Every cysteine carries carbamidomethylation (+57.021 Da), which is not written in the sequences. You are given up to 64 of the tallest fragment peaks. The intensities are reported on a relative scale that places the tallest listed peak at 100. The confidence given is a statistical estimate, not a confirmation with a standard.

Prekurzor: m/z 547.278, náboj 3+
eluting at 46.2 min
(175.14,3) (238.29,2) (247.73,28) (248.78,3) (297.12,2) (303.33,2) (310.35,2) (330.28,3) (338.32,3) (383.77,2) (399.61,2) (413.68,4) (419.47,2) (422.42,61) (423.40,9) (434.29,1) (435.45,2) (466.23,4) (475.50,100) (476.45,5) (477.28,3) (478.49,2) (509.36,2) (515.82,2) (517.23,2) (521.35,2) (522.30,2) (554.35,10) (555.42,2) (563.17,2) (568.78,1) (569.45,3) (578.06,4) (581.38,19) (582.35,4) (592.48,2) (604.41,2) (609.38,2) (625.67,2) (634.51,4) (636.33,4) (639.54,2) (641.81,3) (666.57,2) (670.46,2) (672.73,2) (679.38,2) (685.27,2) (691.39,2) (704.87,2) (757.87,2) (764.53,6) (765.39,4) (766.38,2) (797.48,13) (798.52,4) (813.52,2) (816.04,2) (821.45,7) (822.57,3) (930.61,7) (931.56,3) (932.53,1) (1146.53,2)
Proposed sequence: APPACGRSPHPHSLR - very weak, 35%; else something else - moderate, 65%
Observed mass: 1638.812 Da
Interpreted peaks: 175.14: y1, 422.42: y7^2+, 930.61: y8, 554.35: b6, 797.48: b8, 247.73: y4-H2O^2+, 592.48: y5-NH3, 555.42: b6 iso1, 798.52: b8 iso1, 931.56: y8 iso1

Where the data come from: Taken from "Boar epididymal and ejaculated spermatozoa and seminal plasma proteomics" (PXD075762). Sample source (organism): Sus scrofa domesticus. SDS protein extraction, SDS-PAGE (4-20%) cut into 20 bands, in-gel digestion, C18 zip-tip cleanup; nanoLC (PepMap C18 50 cm, 90 min gradient) on LTQ Orbitrap Velos, positive DDA top-20 CID. Sample conditions: strain: Pietrain; material: epididymal spermatozoa; health: mature fertile; fraction: gel band 14; extract: SDS extraction, SDS-PAGE in-gel tryptic digest. Proteins were proteolysed with trypsin. Note that the data were acquired on LTQ Orbitrap Velos with CID fragmentation. The fragment scans are low resolution (about ±0.5 m/z).